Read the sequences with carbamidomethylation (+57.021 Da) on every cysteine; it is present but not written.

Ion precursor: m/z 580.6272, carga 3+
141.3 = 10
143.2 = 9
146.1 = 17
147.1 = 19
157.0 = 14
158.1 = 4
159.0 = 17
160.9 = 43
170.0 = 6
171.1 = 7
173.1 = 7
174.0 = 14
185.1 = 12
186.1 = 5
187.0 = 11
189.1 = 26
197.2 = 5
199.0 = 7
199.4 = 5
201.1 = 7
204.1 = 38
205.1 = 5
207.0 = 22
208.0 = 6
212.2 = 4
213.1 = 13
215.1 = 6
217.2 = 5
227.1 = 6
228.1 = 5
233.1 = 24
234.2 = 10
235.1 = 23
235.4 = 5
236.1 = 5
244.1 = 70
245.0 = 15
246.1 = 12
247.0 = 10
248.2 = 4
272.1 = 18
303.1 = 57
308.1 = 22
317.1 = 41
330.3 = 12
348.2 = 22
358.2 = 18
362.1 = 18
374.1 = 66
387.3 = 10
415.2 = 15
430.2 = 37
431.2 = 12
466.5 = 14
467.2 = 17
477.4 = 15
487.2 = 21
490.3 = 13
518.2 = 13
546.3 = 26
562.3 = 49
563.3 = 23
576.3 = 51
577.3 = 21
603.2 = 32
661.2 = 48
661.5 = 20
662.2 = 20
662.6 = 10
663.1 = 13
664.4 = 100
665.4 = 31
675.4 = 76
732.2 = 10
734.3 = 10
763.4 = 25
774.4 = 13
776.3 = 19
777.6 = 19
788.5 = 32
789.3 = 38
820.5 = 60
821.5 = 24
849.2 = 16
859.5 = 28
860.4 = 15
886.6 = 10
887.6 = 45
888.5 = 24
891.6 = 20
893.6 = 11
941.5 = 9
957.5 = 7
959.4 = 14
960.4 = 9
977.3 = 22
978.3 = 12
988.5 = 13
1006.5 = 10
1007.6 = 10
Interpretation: TSPPYGMDAGVSFILGK (99%)
Formula: C79H122N18O24S; Calculated mass: 1738.8600 Da; Precursor error: -0.1 ppm; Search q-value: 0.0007
Identified fragments:
y1 147.1
a2 160.9
b2-H2O 171.1
b2 189.1
y2 204.1
y3 317.1
y4 430.2
y4 isotope 431.2
a5 518.2
b5 546.3
b6 603.2
y6 664.4
y6 isotope 665.4
b7 734.3
y7 763.4
y15++ 776.3
b16-H2O++ 788.5
y8 820.5
y8 isotope 821.5
y9 891.6
b10-H2O 959.4
b10-H2O isotope 960.4
b10 977.3
b10 isotope 978.3
y10 1006.5

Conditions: Species: Arabidopsis thaliana. Sample conditions: material: seedlings (2-week-old); extract: anti-GFP immunoprecipitate. The protein sample was treated with trypsin for digestion. The instrument was Orbitrap Fusion. The fragment scans are low resolution (about ±0.5 m/z).